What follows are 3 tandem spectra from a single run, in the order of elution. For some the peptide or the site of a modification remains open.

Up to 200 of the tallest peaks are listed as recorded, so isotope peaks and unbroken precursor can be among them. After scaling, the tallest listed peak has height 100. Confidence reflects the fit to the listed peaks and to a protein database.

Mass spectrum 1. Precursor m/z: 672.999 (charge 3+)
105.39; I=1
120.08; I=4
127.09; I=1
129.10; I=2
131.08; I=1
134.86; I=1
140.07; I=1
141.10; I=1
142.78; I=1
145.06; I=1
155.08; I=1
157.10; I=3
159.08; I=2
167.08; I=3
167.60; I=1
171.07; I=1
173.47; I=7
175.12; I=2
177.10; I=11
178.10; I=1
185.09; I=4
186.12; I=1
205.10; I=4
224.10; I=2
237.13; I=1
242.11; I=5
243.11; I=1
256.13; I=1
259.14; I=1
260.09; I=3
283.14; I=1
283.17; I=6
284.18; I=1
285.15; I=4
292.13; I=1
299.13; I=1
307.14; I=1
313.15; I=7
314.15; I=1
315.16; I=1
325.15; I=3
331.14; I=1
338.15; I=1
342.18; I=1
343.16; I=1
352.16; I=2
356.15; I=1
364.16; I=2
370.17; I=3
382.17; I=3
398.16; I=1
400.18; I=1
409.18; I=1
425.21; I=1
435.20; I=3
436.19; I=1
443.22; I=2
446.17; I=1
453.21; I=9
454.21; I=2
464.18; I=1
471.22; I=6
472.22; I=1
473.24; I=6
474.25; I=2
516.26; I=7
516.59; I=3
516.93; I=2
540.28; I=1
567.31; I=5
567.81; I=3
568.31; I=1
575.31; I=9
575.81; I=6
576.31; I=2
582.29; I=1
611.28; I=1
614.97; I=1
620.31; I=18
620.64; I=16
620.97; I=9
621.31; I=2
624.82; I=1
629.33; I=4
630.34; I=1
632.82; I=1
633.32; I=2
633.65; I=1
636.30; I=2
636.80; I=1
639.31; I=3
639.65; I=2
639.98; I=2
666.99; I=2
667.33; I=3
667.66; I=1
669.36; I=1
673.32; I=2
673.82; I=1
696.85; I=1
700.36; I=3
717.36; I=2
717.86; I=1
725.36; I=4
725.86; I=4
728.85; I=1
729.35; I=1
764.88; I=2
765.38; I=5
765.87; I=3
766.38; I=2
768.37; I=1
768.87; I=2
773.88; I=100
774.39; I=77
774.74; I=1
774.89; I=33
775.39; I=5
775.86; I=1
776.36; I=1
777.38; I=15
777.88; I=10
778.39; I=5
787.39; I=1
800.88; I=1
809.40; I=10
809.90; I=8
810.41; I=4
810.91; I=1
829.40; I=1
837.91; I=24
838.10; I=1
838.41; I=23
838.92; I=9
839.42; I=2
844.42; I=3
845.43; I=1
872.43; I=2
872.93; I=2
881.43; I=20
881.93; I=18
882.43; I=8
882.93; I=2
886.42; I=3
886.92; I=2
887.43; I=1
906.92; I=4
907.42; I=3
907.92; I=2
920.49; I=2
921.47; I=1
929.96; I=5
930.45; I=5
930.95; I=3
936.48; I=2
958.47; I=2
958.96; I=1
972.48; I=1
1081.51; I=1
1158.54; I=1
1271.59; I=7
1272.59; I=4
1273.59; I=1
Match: TGPSGAPGQDGRP[Oxidation]GPP[Oxidation]GPVGAR
Confidence: 0.45
Other contenders: TGPSGAPGQDGRPGP[Oxidation]P[Oxidation]GPVGAR (confidence 0.05); TGPSGAPGQDGRPGPP[Oxidation]GP[Oxidation]VGAR (confidence 0.05)
Localization is not certain.
Annotation for the first candidate:
| m/z | ion |
|---|---|
| 127.09 | internal-GP-28 |
| 129.10 | internal-VG-28 |
| 131.08 | a2 |
| 145.06 | internal-SG |
| 155.08 | internal-GP |
| 157.10 | internal-VG |
| 159.08 | b2 |
| 167.08 | internal-PS-18 |
| 171.07 | internal-P[Oxidation]G |
| 175.12 | y1 |
| 185.09 | internal-PS |
| 224.10 | internal-GPS-18 |
| 242.11 | internal-GPS |
| 243.11 | internal-GPS 13C |
| 256.13 | b3 |
| 299.13 | internal-GPSG |
| 313.15 | internal-PSGA |
| 314.15 | internal-PSGA 13C |
| 315.16 | a4 |
| 325.15 | b4-18 |
| 343.16 | b4 |
| 382.17 | b5-18 |
| 398.16 | internal-PGQD |
| 400.18 | b5 |
| 443.22 | a6 |
| 453.21 | b6-18 |
| 454.21 | b6-18 13C |
| 471.22 | b6 |
| 472.22 | b6 13C |
| 575.31 | y12^2 |
| 575.81 | y12^2 13C |
| 576.31 | y12^2 13C2 |
| 611.28 | internal-PGQDGR |
| 620.31 | y20^3 |
| 620.64 | y20^3 13C |
| 620.97 | y20^3 13C2 |
| 621.31 | y20^3 13C3 |
| 632.82 | y13^2 |
| 639.31 | y21^3 |
| 639.65 | y21^3 13C |
| 639.98 | y21^3 13C2 |
| 666.99 | p-18^3 |
| 669.36 | y7 |
| 696.85 | y14^2 |
| 725.36 | y15^2 |
| 725.86 | y15^2 13C |
| 764.88 | y16-18^2 |
| 765.38 | y16-17^2 |
| 765.87 | y16-17^2 13C |
| 766.38 | y16-17^2 13C2 |
| 773.88 | y16^2 |
| 774.39 | y16^2 13C |
| 774.89 | y16^2 13C2 |
| 775.39 | y16^2 13C3 |
| 800.88 | y17-17^2 |
| 809.40 | y17^2 |
| 809.90 | y17^2 13C |
| 810.41 | y17^2 13C2 |
| 810.91 | y17^2 13C3 |
| 829.40 | y18-17^2 |
| 837.91 | y18^2 |
| 838.41 | y18^2 13C |
| 838.92 | y18^2 13C2 |
| 839.42 | y18^2 13C3 |
| 872.43 | y19-18^2 |
| 872.93 | y19-18^2 13C |
| 881.43 | y19^2 |
| 881.93 | y19^2 13C |
| 882.43 | y19^2 13C2 |
| 882.93 | y19^2 13C3 |
| 886.42 | b20^2 |
| 886.92 | b20^2 13C |
| 929.96 | y20^2 |
| 930.45 | y20^2 13C |
| 930.95 | y20^2 13C2 |
| 936.48 | y10 |
| 958.47 | y21^2 |

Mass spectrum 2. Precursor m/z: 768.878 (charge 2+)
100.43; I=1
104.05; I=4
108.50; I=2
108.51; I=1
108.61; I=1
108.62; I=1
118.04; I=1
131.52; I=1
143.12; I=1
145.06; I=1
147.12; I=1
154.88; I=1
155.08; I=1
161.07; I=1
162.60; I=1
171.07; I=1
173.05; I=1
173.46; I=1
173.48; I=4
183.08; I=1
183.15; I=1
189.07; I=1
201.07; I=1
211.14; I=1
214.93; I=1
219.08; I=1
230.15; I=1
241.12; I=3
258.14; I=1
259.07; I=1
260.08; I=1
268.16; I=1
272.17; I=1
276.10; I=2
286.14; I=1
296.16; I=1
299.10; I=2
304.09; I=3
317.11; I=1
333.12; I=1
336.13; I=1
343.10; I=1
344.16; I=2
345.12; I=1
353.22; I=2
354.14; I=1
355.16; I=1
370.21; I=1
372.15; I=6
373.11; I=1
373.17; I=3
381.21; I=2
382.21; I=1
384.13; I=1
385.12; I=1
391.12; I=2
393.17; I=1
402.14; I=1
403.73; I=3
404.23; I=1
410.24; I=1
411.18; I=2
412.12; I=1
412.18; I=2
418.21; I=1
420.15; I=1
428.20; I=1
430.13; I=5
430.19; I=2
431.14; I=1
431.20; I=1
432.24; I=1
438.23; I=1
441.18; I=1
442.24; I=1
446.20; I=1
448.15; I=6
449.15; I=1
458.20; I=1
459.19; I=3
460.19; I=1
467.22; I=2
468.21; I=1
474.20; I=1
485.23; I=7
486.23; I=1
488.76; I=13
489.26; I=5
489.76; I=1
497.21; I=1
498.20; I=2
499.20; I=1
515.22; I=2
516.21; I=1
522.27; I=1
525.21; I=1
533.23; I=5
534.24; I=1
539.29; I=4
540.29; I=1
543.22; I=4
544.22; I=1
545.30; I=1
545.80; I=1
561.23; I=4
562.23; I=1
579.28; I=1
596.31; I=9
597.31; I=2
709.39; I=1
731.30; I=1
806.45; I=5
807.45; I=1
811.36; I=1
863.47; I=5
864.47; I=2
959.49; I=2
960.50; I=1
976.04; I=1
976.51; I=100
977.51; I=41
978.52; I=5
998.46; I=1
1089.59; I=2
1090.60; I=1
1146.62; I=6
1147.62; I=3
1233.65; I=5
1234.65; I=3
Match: DGMSGLP[Oxidation]GPIGPP[Oxidation]GPR
Confidence: 0.65
Other contenders: n/a
Annotation:
| m/z | ion |
|---|---|
| 104.05 | immonium M |
| 145.06 | a2 |
| 155.08 | internal-GP |
| 161.07 | internal-GM-28 |
| 171.07 | internal-P[Oxidation]G |
| 173.05 | b2 |
| 189.07 | internal-GM |
| 201.07 | internal-MS-18 |
| 219.08 | internal-MS |
| 258.14 | internal-SGL |
| 268.16 | internal-GPI |
| 272.17 | y2 |
| 276.10 | a3 |
| 304.09 | b3 |
| 333.12 | internal-GMSG |
| 373.11 | b4-18 |
| 381.21 | internal-LP[Oxidation]GP |
| 382.21 | internal-LP[Oxidation]GP 13C |
| 391.12 | b4 |
| 403.73 | y8^2 |
| 404.23 | y8^2 13C |
| 420.15 | a5 |
| 430.13 | b5-18 |
| 431.14 | b5-18 13C |
| 432.24 | y9^2 |
| 438.23 | internal-P[Oxidation]GPIG |
| 442.24 | y4 |
| 448.15 | b5 |
| 449.15 | b5 13C |
| 488.76 | y10^2 |
| 489.26 | y10^2 13C |
| 489.76 | y10^2 13C2 |
| 522.27 | y5-17 |
| 533.23 | a6 |
| 534.24 | a6 13C |
| 539.29 | y5 |
| 540.29 | y5 13C |
| 543.22 | b6-18 |
| 544.22 | b6-18 13C |
| 545.30 | y11^2 |
| 545.80 | y11^2 13C |
| 561.23 | b6 |
| 562.23 | b6 13C |
| 579.28 | y6-17 |
| 596.31 | y6 |
| 597.31 | y6 13C |
| 709.39 | y7 |
| 731.30 | b8 |
| 806.45 | y8 |
| 807.45 | y8 13C |
| 863.47 | y9 |
| 864.47 | y9 13C |
| 959.49 | y10-17 |
| 960.50 | y10-17 13C |
| 976.51 | y10 |
| 977.51 | y10 13C |
| 978.52 | y10 13C2 |
| 998.46 | b11 |
| 1089.59 | y11 |
| 1090.60 | y11 13C |
| 1146.62 | y12 |
| 1147.62 | y12 13C |
| 1233.65 | y13 |
| 1234.65 | y13 13C |

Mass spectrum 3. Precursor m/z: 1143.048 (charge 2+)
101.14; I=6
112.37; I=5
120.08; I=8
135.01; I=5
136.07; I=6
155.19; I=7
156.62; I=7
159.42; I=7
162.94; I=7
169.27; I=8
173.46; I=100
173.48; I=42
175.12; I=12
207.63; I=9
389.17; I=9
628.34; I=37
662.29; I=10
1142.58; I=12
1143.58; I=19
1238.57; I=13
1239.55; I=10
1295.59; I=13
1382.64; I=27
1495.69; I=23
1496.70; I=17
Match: DLYANNVLSGGTTM[Carbamidomethyl]YPGIADR
Confidence: 0.35
Other contenders: n/a
Annotation:
| m/z | ion |
|---|---|
| 136.07 | immonium Y |
| 175.12 | y1 |
| 628.34 | y6 |
| 1238.57 | y11 |
| 1295.59 | y12 |

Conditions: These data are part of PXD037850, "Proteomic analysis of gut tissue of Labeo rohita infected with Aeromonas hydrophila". Sampled organism(s): Labeo rohita. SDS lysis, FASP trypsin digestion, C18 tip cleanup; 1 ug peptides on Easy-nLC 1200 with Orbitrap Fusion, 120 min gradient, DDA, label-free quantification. Sample conditions: material: intestine tissue; treatment: vehicle (PBS injection); time: 48 hours post infection. Digestion enzyme: trypsin. Spectra were acquired by HCD fragmentation; the instrument was Orbitrap Fusion.